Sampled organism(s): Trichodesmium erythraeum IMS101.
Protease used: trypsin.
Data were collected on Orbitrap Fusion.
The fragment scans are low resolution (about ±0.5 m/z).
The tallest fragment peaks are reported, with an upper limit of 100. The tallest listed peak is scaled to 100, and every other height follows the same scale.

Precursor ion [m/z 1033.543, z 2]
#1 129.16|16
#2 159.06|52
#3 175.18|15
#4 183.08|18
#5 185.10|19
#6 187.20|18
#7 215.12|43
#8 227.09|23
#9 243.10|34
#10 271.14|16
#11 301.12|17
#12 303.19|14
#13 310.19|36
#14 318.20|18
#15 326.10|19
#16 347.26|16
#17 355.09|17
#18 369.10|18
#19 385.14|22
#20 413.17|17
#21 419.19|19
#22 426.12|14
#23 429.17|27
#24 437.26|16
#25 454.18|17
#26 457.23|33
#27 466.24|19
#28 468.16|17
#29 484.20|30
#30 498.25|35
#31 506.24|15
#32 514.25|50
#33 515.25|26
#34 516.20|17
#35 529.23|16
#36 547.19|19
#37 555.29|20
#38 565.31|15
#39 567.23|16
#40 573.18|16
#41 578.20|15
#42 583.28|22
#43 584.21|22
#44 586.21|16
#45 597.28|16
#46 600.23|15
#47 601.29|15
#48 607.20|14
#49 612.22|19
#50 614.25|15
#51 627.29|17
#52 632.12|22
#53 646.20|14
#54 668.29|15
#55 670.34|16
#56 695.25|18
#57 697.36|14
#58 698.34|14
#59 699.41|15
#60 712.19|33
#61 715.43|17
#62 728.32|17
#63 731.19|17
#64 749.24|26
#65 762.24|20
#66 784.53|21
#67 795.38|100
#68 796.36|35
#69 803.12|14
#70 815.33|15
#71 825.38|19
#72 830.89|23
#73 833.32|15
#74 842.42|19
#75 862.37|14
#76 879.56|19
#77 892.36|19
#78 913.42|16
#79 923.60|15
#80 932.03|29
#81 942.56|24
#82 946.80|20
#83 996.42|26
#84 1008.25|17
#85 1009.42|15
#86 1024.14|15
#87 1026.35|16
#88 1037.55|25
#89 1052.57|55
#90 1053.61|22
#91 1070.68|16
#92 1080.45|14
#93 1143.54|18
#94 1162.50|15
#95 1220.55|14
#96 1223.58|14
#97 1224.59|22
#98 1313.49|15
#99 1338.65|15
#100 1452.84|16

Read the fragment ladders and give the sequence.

For precursor m/z 1033.543 and charge 2+: neutral mass 2065.071 Da.

From the C-terminus, the y series, with water plus one proton (19.018) as its origin:
y2 310.19: +291.17 = a gap consistent with C(+57.02) + M, or K/Q + Y
y3 457.23: +147.04 = F
y4 514.25: +57.02 = G
y5 627.29: +113.04 = L/I
y6 698.34: +71.05 = A
y7 795.38: +97.04 = P
y8 923.60: +128.22 = K/Q
y9 1037.55: +113.95 = N
y10 1223.58: +186.03 = W
y11 1338.65: +115.07 = D
Going from the last y ion to the whole peptide (MH+): 727.43 = an unresolved gap

b series, N-terminal residue first, counted from a proton (1.007):
b2 243.10: +242.09 = a gap consistent with E + L/I, or K/Q + N
b3 429.17: +186.07 = W
b4 516.20: +87.03 = S
b6 728.32: +212.12 = a gap consistent with D + P, or L/I + V
b(n) 1143.54: +415.22 = an unresolved gap

Together the steps give [242.09]WS[212.12]DWN(K/Q)PALGF[291.17], with each open stretch written as its mass. Mass does not tell L from I, so L stands for either.

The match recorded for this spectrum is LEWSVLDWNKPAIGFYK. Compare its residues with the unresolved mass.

242.09 = LE (calculated 242.127)
212.12 = VL (calculated 212.152)
291.17 = YK (calculated 291.158)
Total: 2065.067 Da calculated, 2065.071 Da from the precursor.

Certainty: 99%
Assigned peaks: 310.19 (y2); 457.23 (y3); 514.25 (y4); 627.29 (y5); 698.34 (y6); 795.38 (y7); 923.60 (y8); 1037.55 (y9); 1223.58 (y10); 1338.65 (y11); 243.10 (b2); 429.17 (b3); 516.20 (b4); 728.32 (b6); 1143.54 (b9); 498.25 (b4-H2O); 597.28 (b5-H2O); 825.38 (b7-H2O); 215.12 (a2); 815.33 (a7); 159.06 (imm. W); 796.36 (y7 iso1)